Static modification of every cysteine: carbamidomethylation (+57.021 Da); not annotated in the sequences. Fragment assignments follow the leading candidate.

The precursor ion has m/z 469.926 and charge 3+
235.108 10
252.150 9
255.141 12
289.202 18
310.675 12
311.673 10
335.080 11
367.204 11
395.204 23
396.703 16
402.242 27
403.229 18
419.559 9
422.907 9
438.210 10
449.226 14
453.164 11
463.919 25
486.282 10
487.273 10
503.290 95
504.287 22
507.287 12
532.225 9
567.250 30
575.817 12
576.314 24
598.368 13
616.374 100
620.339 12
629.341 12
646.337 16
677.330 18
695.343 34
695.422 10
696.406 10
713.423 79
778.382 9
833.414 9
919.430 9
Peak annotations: 616.37 (y5) | 503.29 (y4) | 713.42 (y6) | 695.34 (b7) | 567.25 (b6) | 402.24 (y3) | 463.92 (precursor-H2O+++) | 395.20 (b4) | 677.33 (b7-H2O) | 396.70 (b8++) | 598.37 (y5-H2O) | 575.82 (y10++) | 507.29 (y9++) | 367.20 (a4) | 438.21 (int. HGDK) | 695.42 (y6-H2O) | 696.41 (y6-NH3) | 252.15 (y4++)
Top candidate: GSLHGDKPLTINR
Estimated probability: 99%
Could also be: none close
Modified residues: none
Molecular formula: C60H102N20O19
Theoretical neutral mass: 1406.7630 Da
Intensity explained: 66%
Bond coverage: 7 of 12
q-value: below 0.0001
From protein: Pro-interleukin-16 (IL16, Q14005)
Residues: 1253-1265

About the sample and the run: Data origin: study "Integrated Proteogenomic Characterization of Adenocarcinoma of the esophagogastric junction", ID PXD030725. The sample analysed here came from Homo sapiens. Recorded for this sample: material: esophagogastric junction tissue. The sample was digested using trypsin. The mass spectrometer used for acquisition was autoflex.